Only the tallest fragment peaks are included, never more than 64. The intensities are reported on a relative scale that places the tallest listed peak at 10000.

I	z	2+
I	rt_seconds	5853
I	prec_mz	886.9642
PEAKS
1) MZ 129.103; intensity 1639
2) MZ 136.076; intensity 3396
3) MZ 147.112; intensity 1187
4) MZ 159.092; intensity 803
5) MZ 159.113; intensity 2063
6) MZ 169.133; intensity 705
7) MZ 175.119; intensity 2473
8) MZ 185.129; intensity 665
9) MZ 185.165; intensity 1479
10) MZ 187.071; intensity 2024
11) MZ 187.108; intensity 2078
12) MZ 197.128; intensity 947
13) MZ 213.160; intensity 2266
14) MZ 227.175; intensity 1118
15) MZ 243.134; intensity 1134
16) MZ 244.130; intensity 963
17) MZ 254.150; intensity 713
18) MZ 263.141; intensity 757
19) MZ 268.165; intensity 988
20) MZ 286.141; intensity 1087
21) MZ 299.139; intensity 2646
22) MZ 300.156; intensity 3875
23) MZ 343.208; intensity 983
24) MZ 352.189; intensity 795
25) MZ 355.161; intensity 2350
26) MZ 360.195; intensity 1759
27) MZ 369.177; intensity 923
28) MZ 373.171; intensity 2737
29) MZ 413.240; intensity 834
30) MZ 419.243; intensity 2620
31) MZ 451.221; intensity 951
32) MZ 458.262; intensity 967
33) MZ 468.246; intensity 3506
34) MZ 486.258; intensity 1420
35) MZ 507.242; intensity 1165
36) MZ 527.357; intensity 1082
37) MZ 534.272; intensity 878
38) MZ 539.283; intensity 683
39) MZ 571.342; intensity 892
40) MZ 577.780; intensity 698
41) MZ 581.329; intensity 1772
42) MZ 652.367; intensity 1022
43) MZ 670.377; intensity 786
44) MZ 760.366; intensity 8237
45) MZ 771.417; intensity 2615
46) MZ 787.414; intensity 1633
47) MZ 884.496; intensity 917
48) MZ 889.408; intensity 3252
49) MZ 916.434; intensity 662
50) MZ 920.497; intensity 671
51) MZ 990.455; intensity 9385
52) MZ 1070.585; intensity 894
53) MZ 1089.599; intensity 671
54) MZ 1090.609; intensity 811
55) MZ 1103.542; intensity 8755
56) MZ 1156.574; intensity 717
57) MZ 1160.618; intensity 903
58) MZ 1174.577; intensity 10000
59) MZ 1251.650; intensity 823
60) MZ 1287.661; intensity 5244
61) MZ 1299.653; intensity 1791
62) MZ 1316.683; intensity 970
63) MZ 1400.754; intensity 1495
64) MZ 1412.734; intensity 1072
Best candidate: SVGELLALTEPEDLMR
Match confidence: strong
Monoisotopic mass: 1771.9026 Da
Precursor mass error: +6.3 ppm
Matched intensity: 67%
Backbone bonds with an ion: 12 of 15
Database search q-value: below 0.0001
From protein: ATP-dependent Clp protease ATP-binding subunit ClpX (clpX, Q1D541)
Peaks accounted for: 159.11 -> a2, 175.12 -> y1, 185.13 -> internal LA, 187.07 -> internal GE, 187.11 -> b2, 227.18 -> internal LL, 243.13 -> internal EL, 244.13 -> b3, 286.14 -> internal VGE, 300.16 -> internal GEL, 355.16 -> b4-H2O, 373.17 -> b4, 413.24 -> internal GELL, 419.24 -> y3, 458.26 -> a5, 468.25 -> b5-H2O, 486.26 -> b5, 534.27 -> y4, 581.33 -> b6-H2O, 652.37 -> b7-H2O, 670.38 -> b7, 760.37 -> y6, 889.41 -> y7, 990.46 -> y8, 1103.54 -> y9, 1156.57 -> y10-H2O, 1174.58 -> y10, 1287.66 -> y11, 1400.75 -> y12

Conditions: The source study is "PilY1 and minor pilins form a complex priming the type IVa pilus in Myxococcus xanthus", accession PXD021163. Species: Myxococcus xanthus DK 1622. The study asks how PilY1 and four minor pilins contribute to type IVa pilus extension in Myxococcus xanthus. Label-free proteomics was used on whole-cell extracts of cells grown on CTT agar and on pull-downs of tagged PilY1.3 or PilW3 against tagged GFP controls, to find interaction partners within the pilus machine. Digestion of the proteins employed trypsin. Measurements were performed with Q Exactive as the instrument.